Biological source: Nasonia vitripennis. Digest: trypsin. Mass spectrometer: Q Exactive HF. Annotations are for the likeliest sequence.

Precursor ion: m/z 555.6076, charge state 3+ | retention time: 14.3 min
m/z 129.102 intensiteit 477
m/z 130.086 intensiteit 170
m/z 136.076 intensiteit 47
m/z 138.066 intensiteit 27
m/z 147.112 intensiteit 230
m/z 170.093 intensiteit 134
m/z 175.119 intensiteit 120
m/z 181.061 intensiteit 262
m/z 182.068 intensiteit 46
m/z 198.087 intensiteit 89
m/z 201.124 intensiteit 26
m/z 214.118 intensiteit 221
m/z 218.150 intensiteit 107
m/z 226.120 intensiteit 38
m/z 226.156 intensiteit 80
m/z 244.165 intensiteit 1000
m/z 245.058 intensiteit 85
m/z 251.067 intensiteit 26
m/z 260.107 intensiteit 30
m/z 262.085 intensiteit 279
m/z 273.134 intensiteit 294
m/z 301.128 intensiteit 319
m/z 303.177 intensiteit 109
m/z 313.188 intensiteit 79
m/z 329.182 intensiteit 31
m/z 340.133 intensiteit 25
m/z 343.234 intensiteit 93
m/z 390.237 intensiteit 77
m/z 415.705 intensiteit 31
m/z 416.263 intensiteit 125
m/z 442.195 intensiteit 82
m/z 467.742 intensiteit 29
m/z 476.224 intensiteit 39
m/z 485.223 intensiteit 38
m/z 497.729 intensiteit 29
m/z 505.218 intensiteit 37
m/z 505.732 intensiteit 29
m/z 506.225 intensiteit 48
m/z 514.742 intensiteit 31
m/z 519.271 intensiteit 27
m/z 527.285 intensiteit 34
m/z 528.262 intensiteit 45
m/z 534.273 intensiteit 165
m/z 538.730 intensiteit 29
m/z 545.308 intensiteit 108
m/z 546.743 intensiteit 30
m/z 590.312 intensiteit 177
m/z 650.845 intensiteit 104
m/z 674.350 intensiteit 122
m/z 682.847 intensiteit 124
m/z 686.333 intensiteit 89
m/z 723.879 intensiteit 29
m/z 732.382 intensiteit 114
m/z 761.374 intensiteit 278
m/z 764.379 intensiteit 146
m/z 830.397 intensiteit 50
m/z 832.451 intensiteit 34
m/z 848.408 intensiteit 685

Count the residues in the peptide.
Residue count: 16.

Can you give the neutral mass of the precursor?
It comes to 1663.801 Da, via (m/z − 1.00728) × 3.

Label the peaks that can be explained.
129.102 is y1-H2O, 130.086 is y1-NH3, 136.076 is imm Y, 147.112 is y1, 201.124 is y2-NH3, 218.150 is y2, 273.134 is a2, 301.128 is b2, 329.182 is internal KAE, 390.237 is y4, 519.271 is y5, 528.262 is b5, 534.273 is p-CH4SO^3, 590.312 is y6, 650.845 is y14-CH4SO^2, 682.847 is y14^2, 686.333 is b7, 732.382 is y15-CH4SO^2, 764.379 is y15^2, 832.451 is y8

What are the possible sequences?
HYGGLTGM[Oxidation]NKAETAAK
How sure: very strong
Likely co-fragmented peptide: NM[Oxidation]SSEELQR (2+), giving 175.119 is y1, 262.085 is b2, 303.177 is y2, 416.263 is y3, 545.308 is y4, 674.350 is y5, 761.374 is y6, 848.408 is y7